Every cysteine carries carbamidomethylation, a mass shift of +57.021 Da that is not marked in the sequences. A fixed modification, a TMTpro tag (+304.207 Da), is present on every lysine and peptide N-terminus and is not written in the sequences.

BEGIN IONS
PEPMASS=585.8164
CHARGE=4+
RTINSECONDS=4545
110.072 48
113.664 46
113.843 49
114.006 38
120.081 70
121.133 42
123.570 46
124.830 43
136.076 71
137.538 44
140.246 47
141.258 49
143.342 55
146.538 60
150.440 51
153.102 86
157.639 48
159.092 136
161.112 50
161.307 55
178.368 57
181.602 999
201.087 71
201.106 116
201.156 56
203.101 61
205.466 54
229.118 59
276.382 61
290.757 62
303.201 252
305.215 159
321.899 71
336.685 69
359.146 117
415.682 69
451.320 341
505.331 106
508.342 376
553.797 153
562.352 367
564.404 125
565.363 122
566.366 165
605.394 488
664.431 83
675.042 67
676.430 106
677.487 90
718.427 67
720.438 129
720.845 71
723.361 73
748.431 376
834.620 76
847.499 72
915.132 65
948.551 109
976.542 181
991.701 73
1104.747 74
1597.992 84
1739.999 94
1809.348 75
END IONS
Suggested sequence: SLGWVEMAEEDLAPGK
Probability correct: 99%
PTMs: only the fixed ones; Calculated mass: 2339.2328 Da; Mass error: +1.6 ppm; Matched intensity: 42%; Backbone bonds with an ion: 9 of 15; From protein: Amyloid beta precursor protein binding family B member 2 (Apbb2, Q9DBR4); Precursor neutral mass: 2339.236 Da; Order taken from the database: S1-L2, M7-L12
Labelled peaks:
159.092,immonium W
303.201,y3^2+
305.215,whole tag
451.320,y1
505.331,b2
508.342,y2
562.352,b3
605.394,y3
676.430,y4
720.438,a4
748.431,b4
847.499,b5
948.551,a6
976.542,b6

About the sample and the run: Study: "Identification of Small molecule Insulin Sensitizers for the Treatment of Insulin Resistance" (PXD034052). The specimen is from Mus musculus. Recorded for this sample: multiplex: pooled TMTpro-16plex channels of mixed experimental conditions. Protein digestion was performed with trypsin. MS/MS on Orbitrap Eclipse, fragmentation by HCD.